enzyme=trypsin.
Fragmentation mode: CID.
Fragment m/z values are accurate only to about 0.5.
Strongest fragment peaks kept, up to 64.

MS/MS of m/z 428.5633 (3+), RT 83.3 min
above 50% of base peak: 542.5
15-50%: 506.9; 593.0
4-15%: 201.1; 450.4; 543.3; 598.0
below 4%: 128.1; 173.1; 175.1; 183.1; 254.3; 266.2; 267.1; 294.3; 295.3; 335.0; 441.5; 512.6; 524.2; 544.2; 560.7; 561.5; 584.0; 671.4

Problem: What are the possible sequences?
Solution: VTALEVFHPDR (near certain, 99%)

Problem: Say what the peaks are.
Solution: 173.1 is a2; 201.1 is b2; 450.4 is y7 2+; 506.9 is y8 2+; 542.5 is y9 2+; 593.0 is y10 2+

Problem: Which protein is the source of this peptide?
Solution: Signal recognition particle protein (srp54, Q6ML93, Bdellovibrio bacteriovorus), residues 285 to 295.

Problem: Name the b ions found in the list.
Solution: b2.